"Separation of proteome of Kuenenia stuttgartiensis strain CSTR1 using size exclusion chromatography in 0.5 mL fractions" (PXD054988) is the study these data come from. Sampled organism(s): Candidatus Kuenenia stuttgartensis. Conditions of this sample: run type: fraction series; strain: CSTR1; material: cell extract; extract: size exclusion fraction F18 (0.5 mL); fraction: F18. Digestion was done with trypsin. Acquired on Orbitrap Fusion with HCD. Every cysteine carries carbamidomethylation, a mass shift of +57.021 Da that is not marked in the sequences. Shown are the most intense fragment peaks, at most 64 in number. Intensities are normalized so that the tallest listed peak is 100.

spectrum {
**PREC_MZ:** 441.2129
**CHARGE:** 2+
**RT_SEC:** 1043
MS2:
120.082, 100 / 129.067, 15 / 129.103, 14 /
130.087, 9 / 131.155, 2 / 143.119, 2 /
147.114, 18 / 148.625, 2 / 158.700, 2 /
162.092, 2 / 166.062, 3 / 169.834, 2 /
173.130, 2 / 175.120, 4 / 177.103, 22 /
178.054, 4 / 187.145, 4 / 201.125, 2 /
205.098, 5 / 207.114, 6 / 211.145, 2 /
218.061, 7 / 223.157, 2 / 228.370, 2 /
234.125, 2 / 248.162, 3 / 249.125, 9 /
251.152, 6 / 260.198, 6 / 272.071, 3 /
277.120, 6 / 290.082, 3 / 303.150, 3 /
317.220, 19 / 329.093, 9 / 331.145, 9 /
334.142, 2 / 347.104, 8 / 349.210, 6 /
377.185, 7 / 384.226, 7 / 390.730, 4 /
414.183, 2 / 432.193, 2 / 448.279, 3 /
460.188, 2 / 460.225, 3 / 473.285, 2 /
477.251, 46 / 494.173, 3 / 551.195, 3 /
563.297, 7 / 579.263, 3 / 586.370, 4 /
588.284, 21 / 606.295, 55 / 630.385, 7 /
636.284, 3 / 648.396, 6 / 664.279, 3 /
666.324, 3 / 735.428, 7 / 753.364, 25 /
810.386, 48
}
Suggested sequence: AGFECGLK [99%]
Mods: only the fixed ones | Molecular formula: C38H60N10O12S | Theoretical neutral mass: 880.4113 Da | Mass error: -0.0 ppm | Protein: Translation initiation factor IF-2 (infB, Q1Q1G5) | Position in protein: 708-715 | Precursor neutral mass: 880.411 Da
Interpreted peaks:
m/z 147.114: y1
m/z 260.198: y2
m/z 317.220: y3
m/z 477.251: y4
m/z 606.295: y5
m/z 753.364: y6
m/z 377.185: y6++
m/z 810.386: y7
m/z 129.067: b2
m/z 129.103: y1-H2O
m/z 130.087: y1-NH3
m/z 460.225: y4-NH3
m/z 588.284: y5-H2O
m/z 177.103: GF-CO internal
m/z 205.098: GF internal
m/z 218.061: CG internal
m/z 249.125: FE-CO internal
m/z 272.071: EC-H2O internal
m/z 277.120: FE internal
m/z 290.082: EC internal
m/z 329.093: ECG-H2O internal
m/z 331.145: CGL internal
m/z 334.142: GFE internal
m/z 347.104: ECG internal
m/z 460.188: ECGL internal
m/z 494.173: GFEC internal
m/z 120.082: immonium F
Probable co-eluting peptide: FSSIVTTK [z=2] - y2 248.162, y3 349.210, y4 448.279, y6 648.396, y7 735.428